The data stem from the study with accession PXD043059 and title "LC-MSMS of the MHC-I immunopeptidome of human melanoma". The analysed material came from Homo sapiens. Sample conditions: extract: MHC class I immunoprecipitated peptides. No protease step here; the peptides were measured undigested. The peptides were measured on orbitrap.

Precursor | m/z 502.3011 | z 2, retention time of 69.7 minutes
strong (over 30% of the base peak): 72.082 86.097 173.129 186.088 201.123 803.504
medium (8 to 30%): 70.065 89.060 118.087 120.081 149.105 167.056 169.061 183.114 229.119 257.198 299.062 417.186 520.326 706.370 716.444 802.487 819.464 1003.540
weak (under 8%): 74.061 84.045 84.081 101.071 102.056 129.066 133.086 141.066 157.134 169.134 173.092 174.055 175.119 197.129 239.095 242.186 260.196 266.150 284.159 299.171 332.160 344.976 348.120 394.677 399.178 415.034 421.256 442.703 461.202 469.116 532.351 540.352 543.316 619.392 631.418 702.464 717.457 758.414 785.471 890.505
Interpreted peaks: y_1 175.119 | y_3 421.256 | y_4 520.326 | y_5 619.392 | y_6 716.444 | y_8 890.505 | b_2 201.123 | y_7-18 785.471 | b_2-18 183.114 | a_2 173.129 | int. PV-28 169.134 | int. PV 197.129 | int. SPV-18 266.150 | int. SPV 284.159 | imm(P) 70.065 | imm(V) 72.082 | imm(L/I) 86.097 | imm(F) 120.081
Best hit: LSSPVVVFR - 0.99
Monoisotopic mass: 1002.5862 Da | Precursor error: +1.4 ppm | Bond coverage: 7 of 8 | Stretches of unproven order: V7-F8